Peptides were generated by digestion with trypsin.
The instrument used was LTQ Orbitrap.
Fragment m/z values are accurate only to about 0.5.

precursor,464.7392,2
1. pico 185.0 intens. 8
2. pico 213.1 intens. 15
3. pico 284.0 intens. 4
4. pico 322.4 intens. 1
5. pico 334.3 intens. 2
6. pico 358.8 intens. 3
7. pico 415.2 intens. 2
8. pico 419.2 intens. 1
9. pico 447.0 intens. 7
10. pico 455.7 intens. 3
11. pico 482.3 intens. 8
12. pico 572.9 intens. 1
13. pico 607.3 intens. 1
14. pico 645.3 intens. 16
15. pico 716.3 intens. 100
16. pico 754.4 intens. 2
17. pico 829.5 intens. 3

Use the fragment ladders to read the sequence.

The neutral mass calculated from the precursor m/z 464.7392 and charge 2+ is 927.464 Da.

Starting from water plus a proton (19.018), the y series reads from the C-terminus:
y(n) 482.3: +463.3 = an unread stretch
y(n) 645.3: +163.0 = Y
y(n) 716.3: +71.0 = A
y(n) 829.5: +113.2 = L/I
Spacing between the final y ion and MH+: 99.0 = V

For the b series, read from the N-terminus and start from a proton (1.007):
b2 213.1: +212.1 = a gap that may be D + P, or L/I + V (this step gives no order)
b(n) 607.3: +394.2 = an unread stretch
b(n) 754.4: +147.1 = F
Gap between the last b ion and the whole peptide (MH+, less water): 156.1 = R

Joining the ladders at b 607.3 and y 482.3: 160.1 = C(+57.02)

The assignment is VLAYC(+57.02)FR, and calculation gives its mass as 927.464 Da. The ladders do not distinguish L from I.

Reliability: 0.99
Fragment assignments:
- 185.0: a2
- 213.1: b2
- 358.8: y5^2
- 415.2: y6^2
- 455.7: prec-H2O^2
- 482.3: y3
- 607.3: b5
- 645.3: y4
- 716.3: y5
- 754.4: b6
- 829.5: y6